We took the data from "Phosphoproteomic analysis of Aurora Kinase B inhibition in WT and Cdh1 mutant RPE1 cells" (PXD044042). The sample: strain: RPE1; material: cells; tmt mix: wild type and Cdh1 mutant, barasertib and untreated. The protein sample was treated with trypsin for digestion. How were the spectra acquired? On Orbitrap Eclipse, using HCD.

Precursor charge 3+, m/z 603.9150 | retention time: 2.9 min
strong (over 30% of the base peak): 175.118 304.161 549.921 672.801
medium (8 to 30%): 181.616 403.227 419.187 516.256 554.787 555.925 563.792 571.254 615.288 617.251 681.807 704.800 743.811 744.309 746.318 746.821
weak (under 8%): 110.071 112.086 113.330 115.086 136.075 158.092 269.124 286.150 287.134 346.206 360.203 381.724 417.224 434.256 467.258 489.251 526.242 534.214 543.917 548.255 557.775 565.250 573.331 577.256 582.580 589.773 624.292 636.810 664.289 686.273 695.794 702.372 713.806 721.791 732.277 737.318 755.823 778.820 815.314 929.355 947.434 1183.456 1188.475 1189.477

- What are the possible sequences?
  1. [TMTpro]-ERENM[Oxidation]DT[Phospho]DDER	confident

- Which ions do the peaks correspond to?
  y2 304.161
y1 175.118
b9-H3PO4++ 704.800
y3 419.187
precursor-H3PO4+++ 571.254
y5-H3PO4 617.251
precursor-CH4SO+++ 582.580
y2-NH3 287.134
y2-H2O 286.150
b1 434.256
y4 534.214
y1-NH3 158.092
y6-H3PO4 732.277
b2-NH3 573.331
b7-H3PO4++ 589.773
b4++ 417.224
b3++ 360.203
b3-NH3 702.372
b6++ 548.255
imm R-NH3 112.086

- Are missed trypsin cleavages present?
  Number missed: 1, directly after R2.

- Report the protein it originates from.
  60S ribosomal export protein NMD3 (NMD3, Q96D46), residues 427 to 437.

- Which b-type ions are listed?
  b1, b3, b4 and b6.

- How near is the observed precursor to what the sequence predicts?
  A theoretical m/z of 603.9142 puts the error at +1.3 ppm.